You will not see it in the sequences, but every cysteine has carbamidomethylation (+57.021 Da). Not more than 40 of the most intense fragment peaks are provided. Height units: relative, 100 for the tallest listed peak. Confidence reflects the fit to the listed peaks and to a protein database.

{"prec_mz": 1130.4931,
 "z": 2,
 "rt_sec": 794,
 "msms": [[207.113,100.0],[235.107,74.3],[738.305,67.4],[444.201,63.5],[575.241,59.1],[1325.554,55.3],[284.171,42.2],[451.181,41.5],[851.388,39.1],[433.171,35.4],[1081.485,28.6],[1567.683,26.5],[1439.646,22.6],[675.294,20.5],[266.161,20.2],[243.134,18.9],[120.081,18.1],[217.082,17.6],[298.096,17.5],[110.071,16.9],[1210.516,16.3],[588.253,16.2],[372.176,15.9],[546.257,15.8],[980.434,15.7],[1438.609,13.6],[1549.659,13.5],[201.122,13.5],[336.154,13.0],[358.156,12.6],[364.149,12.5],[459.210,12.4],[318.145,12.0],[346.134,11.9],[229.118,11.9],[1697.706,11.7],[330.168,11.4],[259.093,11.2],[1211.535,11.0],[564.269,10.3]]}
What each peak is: [(284.171, "y2"), (444.201, "y3"), (575.241, "y4"), (738.305, "y5"), (851.388, "y6"), (980.434, "y7"), (1081.485, "y8"), (1210.516, "y9"), (1325.554, "y10"), (1567.683, "y12"), (235.107, "b2"), (336.154, "b3"), (451.181, "b4"), (564.269, "b5"), (266.161, "y2-18"), (1549.659, "y12-18"), (318.145, "b3-18"), (433.171, "b4-18"), (546.257, "b5-18"), (675.294, "b6-18"), (207.113, "a2"), (201.122, "int DL-28"), (217.082, "int TD"), (229.118, "int DL"), (243.134, "int LE"), (259.093, "int EE"), (298.096, "int CH"), (330.168, "int TDL"), (364.149, "int FTD"), (372.176, "int LEE"), (459.210, "int TDLE"), (110.071, "immonium H"), (120.081, "immonium F")]
Sequence: SFTDLEELDETELYMCHK
Confidence: 99%
PTMs: only the fixed ones; Cleavages seen: 14 of 17

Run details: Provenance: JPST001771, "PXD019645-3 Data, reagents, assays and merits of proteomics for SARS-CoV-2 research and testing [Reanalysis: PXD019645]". Recorded for this sample: material: cells. Digestion enzyme: trypsin. Measurements were performed with Orbitrap Fusion Lumos as the instrument.